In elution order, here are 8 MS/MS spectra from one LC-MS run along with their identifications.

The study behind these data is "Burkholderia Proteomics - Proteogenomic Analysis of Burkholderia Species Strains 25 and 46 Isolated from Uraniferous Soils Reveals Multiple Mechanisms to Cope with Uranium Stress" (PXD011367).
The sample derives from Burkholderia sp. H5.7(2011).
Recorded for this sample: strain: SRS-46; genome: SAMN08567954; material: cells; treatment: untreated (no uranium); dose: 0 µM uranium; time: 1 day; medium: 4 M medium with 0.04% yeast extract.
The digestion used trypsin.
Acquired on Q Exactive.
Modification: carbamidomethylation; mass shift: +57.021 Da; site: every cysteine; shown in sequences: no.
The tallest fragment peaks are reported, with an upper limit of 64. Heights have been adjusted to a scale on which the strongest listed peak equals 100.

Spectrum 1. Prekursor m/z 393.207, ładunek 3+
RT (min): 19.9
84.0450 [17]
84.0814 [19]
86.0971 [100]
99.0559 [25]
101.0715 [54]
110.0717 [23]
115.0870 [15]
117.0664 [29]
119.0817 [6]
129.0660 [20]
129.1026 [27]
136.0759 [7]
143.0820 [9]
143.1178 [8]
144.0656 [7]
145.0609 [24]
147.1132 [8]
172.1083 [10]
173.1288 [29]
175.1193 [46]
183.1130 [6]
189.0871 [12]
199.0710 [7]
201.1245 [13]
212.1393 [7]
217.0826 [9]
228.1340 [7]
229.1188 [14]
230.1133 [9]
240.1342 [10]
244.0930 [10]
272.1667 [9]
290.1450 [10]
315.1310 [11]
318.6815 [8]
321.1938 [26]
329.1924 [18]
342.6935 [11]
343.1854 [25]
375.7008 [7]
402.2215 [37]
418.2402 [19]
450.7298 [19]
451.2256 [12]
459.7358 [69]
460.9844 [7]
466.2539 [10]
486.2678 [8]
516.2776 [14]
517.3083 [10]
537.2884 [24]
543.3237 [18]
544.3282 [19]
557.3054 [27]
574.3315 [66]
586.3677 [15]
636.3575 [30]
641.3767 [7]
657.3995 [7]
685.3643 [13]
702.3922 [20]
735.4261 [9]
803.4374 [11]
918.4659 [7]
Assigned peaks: 175.1193 [y(1)] | 329.1924 [y(3)] | 466.2539 [y(4)] | 537.2884 [y(5)] | 636.3575 [y(6)] | 318.6815 [y(6)++] | 735.4261 [y(7)] | 129.0660 [b(2)] | 516.2776 [y(11)-H2O++] | 101.0715 [a(2)] | 244.0930 [int GGE] | 315.1310 [int AGGE] | 84.0450 [immonium E-H2O] | 110.0717 [immonium H]
Top hit: GAGGEAVVAHPGR
Certainty: secure, 99%
PTMs: none
Calculated monoisotopic mass: 1176.6000 Da
Cleavages seen: 7 of 12
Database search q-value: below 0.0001
Precursor neutral mass: 1176.599 Da
Looks chimeric with: GSLDTQGVKDR [z=3] - 145.0609 [b(2)] | 290.1450 [y(2)] | 418.2402 [y(3)] | 517.3083 [y(4)] | 574.3315 [y(5)] | 702.3922 [y(6)] | 803.4374 [y(7)] | 918.4659 [y(8)]

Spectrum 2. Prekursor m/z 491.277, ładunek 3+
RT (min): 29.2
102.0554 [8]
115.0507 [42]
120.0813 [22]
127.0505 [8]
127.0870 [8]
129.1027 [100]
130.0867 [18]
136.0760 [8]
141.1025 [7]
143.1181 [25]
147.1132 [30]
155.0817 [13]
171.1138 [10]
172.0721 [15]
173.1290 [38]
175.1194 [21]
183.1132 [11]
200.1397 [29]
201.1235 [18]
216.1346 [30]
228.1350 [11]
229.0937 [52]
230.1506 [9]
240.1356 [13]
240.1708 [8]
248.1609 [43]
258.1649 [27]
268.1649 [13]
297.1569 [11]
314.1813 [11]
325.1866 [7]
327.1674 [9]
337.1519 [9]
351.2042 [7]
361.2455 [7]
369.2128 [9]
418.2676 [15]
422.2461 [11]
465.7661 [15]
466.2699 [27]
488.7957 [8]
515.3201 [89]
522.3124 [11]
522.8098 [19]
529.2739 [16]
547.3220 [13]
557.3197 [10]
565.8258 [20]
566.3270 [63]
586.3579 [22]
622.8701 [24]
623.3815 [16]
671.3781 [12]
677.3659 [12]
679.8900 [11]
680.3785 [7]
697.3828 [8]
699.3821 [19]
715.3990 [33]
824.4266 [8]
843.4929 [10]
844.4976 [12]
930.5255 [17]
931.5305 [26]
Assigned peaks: 147.1132 [y(1)] | 248.1609 [y(2)] | 361.2455 [y(3)] | 418.2676 [y(4)] | 515.3201 [y(5)] | 258.1649 [y(5)++] | 586.3579 [y(6)] | 715.3990 [y(7)] | 843.4929 [y(8)] | 930.5255 [y(9)] | 465.7661 [y(9)++] | 522.3124 [y(10)++] | 565.8258 [y(11)++] | 115.0507 [b(2)] | 229.0937 [b(3)] | 129.1027 [y(1)-H2O] | 130.0867 [y(1)-NH3] | 230.1506 [y(2)-H2O] | 201.1235 [y(4)-NH3++] | 697.3828 [y(7)-H2O] | 699.3821 [y(14)-NH3++] | 127.0870 [int PG-CO] | 143.1181 [int GL-CO] | 155.0817 [int PG] | 171.1138 [int GL] | 172.0721 [int GN] | 200.1397 [int NL-CO] | 216.1346 [int SK] | 228.1350 [int NL] | 268.1649 [int PGL] | 369.2128 [int PGLT] | 102.0554 [immonium E]
Top hit: GGNLSLSKEAPGLTK
Certainty: secure, 99%
PTMs: none
Calculated monoisotopic mass: 1470.8042 Da
Cleavages seen: 13 of 14
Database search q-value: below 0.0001
Precursor neutral mass: 1470.809 Da

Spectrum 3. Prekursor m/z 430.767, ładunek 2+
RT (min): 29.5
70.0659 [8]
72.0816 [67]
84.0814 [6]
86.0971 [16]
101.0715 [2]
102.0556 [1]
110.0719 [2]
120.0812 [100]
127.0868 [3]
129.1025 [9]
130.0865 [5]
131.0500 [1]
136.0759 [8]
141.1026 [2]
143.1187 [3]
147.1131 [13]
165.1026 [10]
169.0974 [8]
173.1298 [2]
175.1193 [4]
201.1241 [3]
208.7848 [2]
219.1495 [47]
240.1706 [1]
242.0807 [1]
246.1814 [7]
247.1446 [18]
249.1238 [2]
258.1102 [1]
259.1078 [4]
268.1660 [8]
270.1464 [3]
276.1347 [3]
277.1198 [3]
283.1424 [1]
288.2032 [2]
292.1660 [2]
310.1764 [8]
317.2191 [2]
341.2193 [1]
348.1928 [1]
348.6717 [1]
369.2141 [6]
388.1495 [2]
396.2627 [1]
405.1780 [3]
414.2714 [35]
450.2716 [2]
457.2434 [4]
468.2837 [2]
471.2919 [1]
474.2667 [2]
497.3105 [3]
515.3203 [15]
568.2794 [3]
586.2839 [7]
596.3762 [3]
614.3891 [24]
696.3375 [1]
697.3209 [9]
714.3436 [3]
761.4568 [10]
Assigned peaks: 147.1131 [y(1)] | 246.1814 [y(2)] | 317.2191 [y(3)] | 414.2714 [y(4)] | 515.3203 [y(5)] | 614.3891 [y(6)] | 761.4568 [y(7)] | 247.1446 [b(2)] | 129.1025 [y(1)-H2O] | 130.0865 [y(1)-NH3] | 396.2627 [y(4)-H2O] | 497.3105 [y(5)-H2O] | 596.3762 [y(6)-H2O] | 219.1495 [a(2)] | 141.1026 [int PA-CO] | 169.0974 [int PA] | 173.1298 [int VT-CO] | 201.1241 [int VT] | 268.1660 [int PAV] | 270.1464 [int TPA] | 348.1928 [int FVT] | 369.2141 [int VTPA] | 70.0659 [immonium P] | 72.0816 [immonium V] | 84.0814 [immonium K-NH3] | 120.0812 [immonium F]
Top hit: VFVTPAVK
Certainty: secure, 99%
PTMs: none
Calculated monoisotopic mass: 859.5167 Da
Cleavages seen: 7 of 7
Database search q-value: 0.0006
Precursor neutral mass: 859.519 Da

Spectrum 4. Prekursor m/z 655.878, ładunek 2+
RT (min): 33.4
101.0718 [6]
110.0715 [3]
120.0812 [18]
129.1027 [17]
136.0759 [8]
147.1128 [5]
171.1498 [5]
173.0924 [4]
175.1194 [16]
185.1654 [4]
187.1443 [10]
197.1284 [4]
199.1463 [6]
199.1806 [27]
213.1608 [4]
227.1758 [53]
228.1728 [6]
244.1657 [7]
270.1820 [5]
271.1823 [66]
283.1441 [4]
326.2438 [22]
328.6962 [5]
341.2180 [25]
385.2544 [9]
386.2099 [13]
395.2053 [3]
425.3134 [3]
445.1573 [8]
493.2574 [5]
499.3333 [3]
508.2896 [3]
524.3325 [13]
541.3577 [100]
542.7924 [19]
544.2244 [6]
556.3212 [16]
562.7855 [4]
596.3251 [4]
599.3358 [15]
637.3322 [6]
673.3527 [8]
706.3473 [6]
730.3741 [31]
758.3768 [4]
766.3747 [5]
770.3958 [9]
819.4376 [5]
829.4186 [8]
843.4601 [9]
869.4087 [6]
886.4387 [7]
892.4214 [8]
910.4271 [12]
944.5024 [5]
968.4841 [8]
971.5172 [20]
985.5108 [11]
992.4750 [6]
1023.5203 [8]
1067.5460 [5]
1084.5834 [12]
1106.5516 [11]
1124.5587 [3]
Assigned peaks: 175.1194 [y(1)] | 541.3577 [y(4)] | 328.6962 [y(5)++] | 386.2099 [y(6)++] | 886.4387 [y(7)] | 985.5108 [y(8)] | 493.2574 [y(8)++] | 1084.5834 [y(9)] | 542.7924 [y(9)++] | 599.3358 [y(10)++] | 227.1758 [b(2)] | 326.2438 [b(3)] | 425.3134 [b(4)] | 770.3958 [b(7)] | 524.3325 [y(4)-NH3] | 869.4087 [y(7)-NH3] | 968.4841 [y(8)-NH3] | 1067.5460 [y(9)-NH3] | 199.1806 [a(2)] | 171.1498 [int VV-CO] | 185.1654 [int LV-CO] | 199.1463 [int VV] | 213.1608 [int LV] | 445.1573 [int VDDD]
Top hit: ILVVDDDPRLR
Certainty: secure, 99%
PTMs: none
Calculated monoisotopic mass: 1309.7354 Da
Cleavages seen: 8 of 10
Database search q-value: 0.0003
Precursor neutral mass: 1309.741 Da

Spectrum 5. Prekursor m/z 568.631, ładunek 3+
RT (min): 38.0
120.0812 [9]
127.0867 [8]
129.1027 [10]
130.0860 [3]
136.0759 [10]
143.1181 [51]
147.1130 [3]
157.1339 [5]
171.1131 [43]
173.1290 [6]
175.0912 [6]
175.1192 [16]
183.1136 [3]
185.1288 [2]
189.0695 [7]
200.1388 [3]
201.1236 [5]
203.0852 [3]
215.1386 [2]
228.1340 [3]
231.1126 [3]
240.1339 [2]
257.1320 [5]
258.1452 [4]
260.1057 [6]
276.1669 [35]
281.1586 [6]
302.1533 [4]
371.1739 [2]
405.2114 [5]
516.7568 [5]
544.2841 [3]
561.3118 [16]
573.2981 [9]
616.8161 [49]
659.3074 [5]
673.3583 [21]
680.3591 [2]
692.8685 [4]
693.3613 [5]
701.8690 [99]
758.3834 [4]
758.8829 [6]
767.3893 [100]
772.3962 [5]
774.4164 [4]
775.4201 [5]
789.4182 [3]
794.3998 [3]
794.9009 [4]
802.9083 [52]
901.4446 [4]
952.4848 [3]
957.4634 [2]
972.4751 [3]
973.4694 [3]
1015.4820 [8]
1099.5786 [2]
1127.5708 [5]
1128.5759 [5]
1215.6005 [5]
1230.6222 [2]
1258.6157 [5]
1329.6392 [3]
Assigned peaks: 175.1192 [y(1)] | 276.1669 [y(2)] | 405.2114 [y(3)] | 561.3118 [y(4)] | 281.1586 [y(4)++] | 789.4182 [y(6)] | 516.7568 [y(8)++] | 573.2981 [y(9)++] | 616.8161 [y(10)++] | 673.3583 [y(11)++] | 701.8690 [y(12)++] | 767.3893 [y(13)++] | 802.9083 [y(14)++] | 171.1131 [b(2)] | 302.1533 [b(3)] | 544.2841 [y(4)-NH3] | 659.3074 [y(5)-NH3] | 772.3962 [y(6)-NH3] | 901.4446 [y(7)-NH3] | 1015.4820 [y(8)-NH3] | 1128.5759 [y(9)-NH3] | 1215.6005 [y(10)-NH3] | 692.8685 [y(12)-H2O++] | 693.3613 [y(12)-NH3++] | 758.3834 [y(13)-H2O++] | 758.8829 [y(13)-NH3++] | 794.3998 [y(14)-NH3++] | 143.1181 [a(2)] | 173.1290 [int LS-CO] | 175.0912 [int AM-CO] | 183.1136 [int LS-H2O] | 189.0695 [int MG] | 200.1388 [int LN-CO] | 201.1236 [int LS] | 203.0852 [int AM] | 228.1340 [int LN] | 240.1339 [int GLS-H2O] | 258.1452 [int GLS] | 260.1057 [int AMG] | 794.9009 [y(14)-NH3++ isotope]
Top hit: VAMGLSLNEIDRETR
Certainty: secure, 99%
PTMs: none
Calculated monoisotopic mass: 1702.8672 Da
Cleavages seen: 12 of 14
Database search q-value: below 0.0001
Precursor neutral mass: 1702.871 Da

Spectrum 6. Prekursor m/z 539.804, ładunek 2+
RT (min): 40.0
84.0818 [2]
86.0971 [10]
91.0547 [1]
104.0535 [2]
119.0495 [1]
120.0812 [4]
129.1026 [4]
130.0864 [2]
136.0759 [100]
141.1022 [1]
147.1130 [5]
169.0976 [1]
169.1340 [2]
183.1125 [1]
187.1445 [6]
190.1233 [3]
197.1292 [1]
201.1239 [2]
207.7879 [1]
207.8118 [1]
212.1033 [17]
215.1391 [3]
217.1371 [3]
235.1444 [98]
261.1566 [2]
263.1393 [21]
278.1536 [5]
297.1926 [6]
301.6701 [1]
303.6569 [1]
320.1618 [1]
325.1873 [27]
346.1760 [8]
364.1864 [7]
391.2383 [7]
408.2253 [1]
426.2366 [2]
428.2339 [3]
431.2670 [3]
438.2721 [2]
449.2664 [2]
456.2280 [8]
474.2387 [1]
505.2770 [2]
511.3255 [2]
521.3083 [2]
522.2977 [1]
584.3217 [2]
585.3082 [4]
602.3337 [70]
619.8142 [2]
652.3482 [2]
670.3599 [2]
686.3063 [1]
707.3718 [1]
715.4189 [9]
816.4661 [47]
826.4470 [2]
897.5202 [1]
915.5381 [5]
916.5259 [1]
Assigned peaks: 147.1130 [y(1)] | 278.1536 [y(2)] | 391.2383 [y(3)] | 505.2770 [y(4)] | 602.3337 [y(5)] | 301.6701 [y(5)++] | 715.4189 [y(6)] | 816.4661 [y(7)] | 915.5381 [y(8)] | 263.1393 [b(2)] | 364.1864 [b(3)] | 129.1026 [y(1)-H2O] | 130.0864 [y(1)-NH3] | 585.3082 [y(5)-NH3] | 897.5202 [y(8)-H2O] | 449.2664 [y(8)-H2O++] | 346.1760 [b(3)-H2O] | 670.3599 [b(6)-H2O] | 235.1444 [a(2)] | 183.1125 [int VT-H2O] | 187.1445 [int TL-CO] | 197.1292 [int TL-H2O] | 201.1239 [int VT] | 212.1033 [int PN] | 215.1391 [int TL] | 325.1873 [int LPN] | 426.2366 [int TLPN] | 438.2721 [int LPNI] | 456.2280 [int PNIM] | 84.0818 [immonium K-NH3] | 86.0971 [immonium L/I] | 104.0535 [immonium M] | 136.0759 [immonium Y]
Top hit: YVTLPNIMK
Certainty: secure, 99%
PTMs: none
Calculated monoisotopic mass: 1077.5893 Da
Cleavages seen: 8 of 8
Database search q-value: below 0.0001
Precursor neutral mass: 1077.593 Da

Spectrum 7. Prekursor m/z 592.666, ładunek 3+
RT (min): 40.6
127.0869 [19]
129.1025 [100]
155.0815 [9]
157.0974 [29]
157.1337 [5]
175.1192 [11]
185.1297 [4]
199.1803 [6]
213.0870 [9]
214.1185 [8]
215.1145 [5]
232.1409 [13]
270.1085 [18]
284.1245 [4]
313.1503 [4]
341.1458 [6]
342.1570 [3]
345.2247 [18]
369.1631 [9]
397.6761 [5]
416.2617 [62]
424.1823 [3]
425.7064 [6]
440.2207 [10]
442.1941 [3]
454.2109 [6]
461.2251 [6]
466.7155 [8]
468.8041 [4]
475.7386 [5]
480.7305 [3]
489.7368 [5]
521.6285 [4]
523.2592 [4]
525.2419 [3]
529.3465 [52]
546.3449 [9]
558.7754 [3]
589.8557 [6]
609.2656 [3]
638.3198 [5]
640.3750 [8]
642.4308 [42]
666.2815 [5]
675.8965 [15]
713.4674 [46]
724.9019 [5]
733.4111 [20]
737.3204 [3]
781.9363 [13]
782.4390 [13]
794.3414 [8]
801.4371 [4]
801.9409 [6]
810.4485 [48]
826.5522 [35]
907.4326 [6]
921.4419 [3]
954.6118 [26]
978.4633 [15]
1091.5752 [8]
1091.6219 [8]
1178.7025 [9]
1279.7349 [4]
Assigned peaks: 175.1192 [y(1)] | 232.1409 [y(2)] | 345.2247 [y(3)] | 416.2617 [y(4)] | 529.3465 [y(5)] | 642.4308 [y(6)] | 713.4674 [y(7)] | 826.5522 [y(8)] | 954.6118 [y(9)] | 1178.7025 [y(11)] | 589.8557 [y(11)++] | 640.3750 [y(12)++] | 675.8965 [y(13)++] | 733.4111 [y(14)++] | 781.9363 [y(15)++] | 521.6285 [y(15)+++] | 810.4485 [y(16)++] | 157.0974 [b(2)] | 214.1185 [b(3)] | 801.4371 [b(17)++] | 215.1145 [y(2)-NH3] | 724.9019 [y(14)-NH3++] | 801.9409 [y(16)-NH3++] | 466.7155 [b(10)-H2O++] | 523.2592 [b(11)-H2O++] | 558.7754 [b(12)-H2O++] | 129.1025 [a(2)] | 127.0869 [int GP-CO] | 155.0815 [int GP] | 157.1337 [int LA-CO] | 185.1297 [int LA] | 213.0870 [int PD] | 270.1085 [int GPD] | 284.1245 [int PDA] | 341.1458 [int GPDA] | 609.2656 [int PDATSH] | 782.4390 [y(15)++ isotope]
Top hit: GVGPDATSHQLALIALGR
Certainty: secure, 99%
PTMs: none
Calculated monoisotopic mass: 1774.9690 Da
Cleavages seen: 15 of 17
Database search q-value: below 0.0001
Precursor neutral mass: 1774.976 Da

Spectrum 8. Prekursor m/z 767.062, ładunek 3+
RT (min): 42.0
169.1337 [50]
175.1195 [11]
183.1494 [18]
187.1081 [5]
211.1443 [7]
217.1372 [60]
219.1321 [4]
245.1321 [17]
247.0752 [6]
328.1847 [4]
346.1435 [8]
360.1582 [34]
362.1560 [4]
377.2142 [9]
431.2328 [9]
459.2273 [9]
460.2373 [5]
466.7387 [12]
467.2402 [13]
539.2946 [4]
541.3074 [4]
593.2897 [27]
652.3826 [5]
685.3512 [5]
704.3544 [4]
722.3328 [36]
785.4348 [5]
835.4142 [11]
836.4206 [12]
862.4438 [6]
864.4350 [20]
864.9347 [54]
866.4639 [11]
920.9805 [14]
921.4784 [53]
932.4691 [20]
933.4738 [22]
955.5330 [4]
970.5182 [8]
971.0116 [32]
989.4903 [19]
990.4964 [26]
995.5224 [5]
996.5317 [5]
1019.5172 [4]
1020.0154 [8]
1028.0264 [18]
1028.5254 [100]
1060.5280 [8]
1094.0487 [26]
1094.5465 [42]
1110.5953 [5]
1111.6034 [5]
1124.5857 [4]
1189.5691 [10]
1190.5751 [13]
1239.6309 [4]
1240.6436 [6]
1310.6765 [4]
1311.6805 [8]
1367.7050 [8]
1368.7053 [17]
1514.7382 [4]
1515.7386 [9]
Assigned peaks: 175.1195 [y(1)] | 377.2142 [y(3)] | 593.2897 [y(5)] | 722.3328 [y(6)] | 835.4142 [y(7)] | 932.4691 [y(8)] | 466.7387 [y(8)++] | 989.4903 [y(9)] | 1060.5280 [y(10)] | 1189.5691 [y(11)] | 1514.7382 [y(14)] | 864.4350 [y(16)++] | 920.9805 [y(17)++] | 970.5182 [y(18)++] | 1028.0264 [y(19)++] | 245.1321 [b(2)] | 360.1582 [b(3)] | 459.2273 [b(4)] | 785.4348 [b(7)] | 1110.5953 [b(10)] | 1239.6309 [b(11)] | 1310.6765 [b(12)] | 1367.7050 [b(13)] | 1019.5172 [y(19)-NH3++] | 217.1372 [a(2)] | 431.2328 [a(4)] | 328.1847 [int DVL] | 346.1435 [int MDV] | 467.2402 [y(8)++ isotope] | 836.4206 [y(7) isotope] | 933.4738 [y(8) isotope] | 1020.0154 [y(19)-NH3++ isotope] | 1111.6034 [b(10) isotope] | 1190.5751 [y(11) isotope] | 1240.6436 [b(11) isotope]
Top hit: IMDVLGRPIDEAGPIESETTR
Certainty: secure, 99%
PTMs: none
Calculated monoisotopic mass: 2298.1526 Da
Cleavages seen: 14 of 20
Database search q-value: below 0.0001
Protein match: ATP synthase subunit beta (atpD, A0AAQ0JHG7)
Precursor neutral mass: 2298.164 Da